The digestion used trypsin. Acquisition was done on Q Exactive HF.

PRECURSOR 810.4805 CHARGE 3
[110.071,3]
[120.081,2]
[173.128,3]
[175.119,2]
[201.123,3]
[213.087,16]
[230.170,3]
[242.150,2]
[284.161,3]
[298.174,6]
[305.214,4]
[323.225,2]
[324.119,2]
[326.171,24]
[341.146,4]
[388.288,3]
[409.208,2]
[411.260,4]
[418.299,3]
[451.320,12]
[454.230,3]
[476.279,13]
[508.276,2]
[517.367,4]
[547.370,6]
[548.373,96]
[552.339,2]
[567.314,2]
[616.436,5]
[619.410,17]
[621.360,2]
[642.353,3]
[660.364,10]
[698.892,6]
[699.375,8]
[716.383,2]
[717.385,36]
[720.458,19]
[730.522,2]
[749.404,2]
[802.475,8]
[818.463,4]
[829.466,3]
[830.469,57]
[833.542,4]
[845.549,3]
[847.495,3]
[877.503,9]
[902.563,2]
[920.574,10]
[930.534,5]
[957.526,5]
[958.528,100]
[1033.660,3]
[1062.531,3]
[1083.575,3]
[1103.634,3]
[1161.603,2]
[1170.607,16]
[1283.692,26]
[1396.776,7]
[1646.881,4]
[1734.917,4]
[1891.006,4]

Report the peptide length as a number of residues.
18 residues long.

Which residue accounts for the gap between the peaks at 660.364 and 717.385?
With a residue mass of 57.021, glycine (G) matches the gap of 57.021.

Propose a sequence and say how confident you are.
  (+304.21)-GNPSGIQPDLLISLTAPK(+304.21), probability 99%

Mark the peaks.
m/z 173.128: int IS-28
m/z 201.123: int IS
m/z 213.087: int PD
m/z 242.150: int IQ
m/z 305.214: whole tag
m/z 326.171: int PDL
m/z 341.146: int QPD
m/z 451.320: y_1
m/z 454.230: int IQPD
m/z 476.279: b_2
m/z 548.373: y_2
m/z 552.339: int PDLLI
m/z 619.410: y_3
m/z 642.353: b_4-18
m/z 660.364: b_4
m/z 699.375: b_5-18
m/z 717.385: b_5
m/z 720.458: y_4
m/z 802.475: a_6
m/z 830.469: b_6
m/z 833.542: y_5
m/z 902.563: y_6-18
m/z 920.574: y_6
m/z 930.534: a_7
m/z 958.528: b_7
m/z 1033.660: y_7
m/z 1170.607: b_9
m/z 1283.692: b_10
m/z 1396.776: b_11

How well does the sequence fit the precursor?
Error +0.4 ppm vs. calculated m/z 810.4802.